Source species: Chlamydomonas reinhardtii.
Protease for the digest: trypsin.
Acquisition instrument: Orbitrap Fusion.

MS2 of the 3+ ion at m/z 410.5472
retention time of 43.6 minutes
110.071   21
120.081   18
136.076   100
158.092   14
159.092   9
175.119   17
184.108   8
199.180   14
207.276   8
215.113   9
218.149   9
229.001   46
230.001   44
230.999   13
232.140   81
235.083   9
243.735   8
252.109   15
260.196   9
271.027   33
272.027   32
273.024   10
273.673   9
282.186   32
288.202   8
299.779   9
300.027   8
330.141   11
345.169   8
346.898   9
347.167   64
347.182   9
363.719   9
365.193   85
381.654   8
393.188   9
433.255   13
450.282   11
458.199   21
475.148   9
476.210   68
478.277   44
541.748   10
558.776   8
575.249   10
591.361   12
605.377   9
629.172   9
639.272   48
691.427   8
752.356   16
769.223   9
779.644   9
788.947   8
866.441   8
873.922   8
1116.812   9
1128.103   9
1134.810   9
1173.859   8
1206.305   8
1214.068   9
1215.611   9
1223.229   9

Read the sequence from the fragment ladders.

The 3+ precursor ion, m/z 410.5472, has neutral mass 1228.620 Da.

y series from the C-terminal end, starting value H2O + H+ (19.018):
y1 175.119: +156.101 = R
y2 232.140: +57.021 = G
y3 347.167: +115.027 = D
y4 476.210: +129.043 = E
y5 639.272: +163.062 = Y
y6 752.356: +113.084 = L/I
What is left from the last y ion to MH+: 477.27 = residues not identified by this step

b ions: N-terminus first, starting mass one proton (1.007):
b? 365.193: +364.186 = residues not identified by this step
b? 478.277: +113.084 = L/I
b? 591.361: +113.084 = L/I

The steps fix [364.186]LLYEDGR, where a mass stands for residues that they leave open. Leu and Ile weigh the same, so both are written L.

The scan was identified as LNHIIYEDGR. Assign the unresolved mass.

364.186: LNH, 364.186 by calculation
Calculated mass 1228.620 Da; observed 1228.620 Da.

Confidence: 0.99
Annotated peaks:
110.071 H immonium
136.076 Y immonium
158.092 y1-NH3
175.119 y1
215.113 y2-NH3
232.140 y2
252.109 internal-NH
330.141 y3-NH3
347.167 y3
347.182 b3-H2O
365.193 b3
450.282 a4
458.199 y4-H2O
476.210 y4
478.277 b4
558.776 y9(2+)
591.361 b5
639.272 y5
752.356 y6
866.441 b7-NH3